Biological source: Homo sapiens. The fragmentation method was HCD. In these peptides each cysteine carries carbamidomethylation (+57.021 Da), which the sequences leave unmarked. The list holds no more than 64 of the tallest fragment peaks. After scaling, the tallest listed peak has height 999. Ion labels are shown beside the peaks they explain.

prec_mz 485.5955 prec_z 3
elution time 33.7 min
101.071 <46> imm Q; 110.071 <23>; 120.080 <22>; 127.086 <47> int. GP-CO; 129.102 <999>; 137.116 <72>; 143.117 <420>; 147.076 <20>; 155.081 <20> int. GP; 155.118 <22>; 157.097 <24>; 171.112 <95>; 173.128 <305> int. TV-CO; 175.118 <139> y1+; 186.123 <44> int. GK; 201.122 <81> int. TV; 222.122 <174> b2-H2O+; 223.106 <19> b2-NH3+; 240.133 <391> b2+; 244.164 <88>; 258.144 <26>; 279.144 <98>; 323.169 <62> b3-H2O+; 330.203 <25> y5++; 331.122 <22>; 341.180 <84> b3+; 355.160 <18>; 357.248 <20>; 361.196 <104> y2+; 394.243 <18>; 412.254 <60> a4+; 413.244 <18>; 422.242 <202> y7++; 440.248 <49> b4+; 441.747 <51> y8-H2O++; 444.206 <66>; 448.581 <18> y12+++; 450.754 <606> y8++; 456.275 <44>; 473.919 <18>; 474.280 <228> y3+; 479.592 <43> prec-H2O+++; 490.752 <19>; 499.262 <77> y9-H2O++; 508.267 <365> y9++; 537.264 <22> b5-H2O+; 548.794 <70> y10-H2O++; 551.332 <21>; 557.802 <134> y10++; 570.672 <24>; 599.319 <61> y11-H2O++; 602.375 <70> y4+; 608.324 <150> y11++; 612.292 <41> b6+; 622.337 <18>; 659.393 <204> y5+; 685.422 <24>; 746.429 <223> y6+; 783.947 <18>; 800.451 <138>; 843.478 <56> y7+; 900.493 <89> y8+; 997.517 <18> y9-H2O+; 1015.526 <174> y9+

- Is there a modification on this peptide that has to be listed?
  Yes (cyclisation to pyroglutamate on the N-terminus).

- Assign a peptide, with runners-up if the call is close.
  (-17.03)-QKTVDGPSGKLWR, probability 0.99